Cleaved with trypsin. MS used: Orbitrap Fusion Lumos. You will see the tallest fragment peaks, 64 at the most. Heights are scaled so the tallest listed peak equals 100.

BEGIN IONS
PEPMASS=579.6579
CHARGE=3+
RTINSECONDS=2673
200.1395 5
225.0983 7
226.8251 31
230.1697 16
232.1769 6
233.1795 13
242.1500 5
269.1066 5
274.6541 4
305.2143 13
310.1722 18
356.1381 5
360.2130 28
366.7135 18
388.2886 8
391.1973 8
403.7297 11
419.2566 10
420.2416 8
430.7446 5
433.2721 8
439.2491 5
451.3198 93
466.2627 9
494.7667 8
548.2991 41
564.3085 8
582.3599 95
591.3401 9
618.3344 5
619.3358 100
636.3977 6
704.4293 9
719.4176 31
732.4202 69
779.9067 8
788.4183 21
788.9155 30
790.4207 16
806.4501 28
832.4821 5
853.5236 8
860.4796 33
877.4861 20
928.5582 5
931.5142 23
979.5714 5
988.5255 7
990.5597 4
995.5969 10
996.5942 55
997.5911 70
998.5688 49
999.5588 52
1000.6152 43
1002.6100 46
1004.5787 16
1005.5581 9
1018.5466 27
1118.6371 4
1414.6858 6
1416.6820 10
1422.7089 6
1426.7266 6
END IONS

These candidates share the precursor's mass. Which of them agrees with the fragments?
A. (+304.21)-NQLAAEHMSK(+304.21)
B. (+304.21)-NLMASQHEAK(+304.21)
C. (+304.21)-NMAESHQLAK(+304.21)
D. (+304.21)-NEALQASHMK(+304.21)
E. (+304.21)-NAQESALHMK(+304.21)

Choose D, (+304.21)-NEALQASHMK(+304.21). Matched fragment ions of the b and y series: 5 for A, 2 for B, 2 for C, 16 for D and 7 for E.

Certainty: confident, 99%
Assigned peaks: 225.0983 -> int SH, 242.1500 -> int LQ, 269.1066 -> int HM, 305.2143 -> intact tag, 356.1381 -> int SHM, 360.2130 -> y3++, 403.7297 -> y4++, 419.2566 -> b1, 439.2491 -> y5++, 451.3198 -> y1, 494.7667 -> y6-NH3++, 548.2991 -> b2, 582.3599 -> y2, 591.3401 -> a3, 619.3358 -> b3, 704.4293 -> a4, 719.4176 -> y3, 732.4202 -> b4, 806.4501 -> y4, 832.4821 -> a5, 860.4796 -> b5, 877.4861 -> y5, 931.5142 -> b6, 988.5255 -> y6-NH3, 1018.5466 -> b7, 1118.6371 -> y7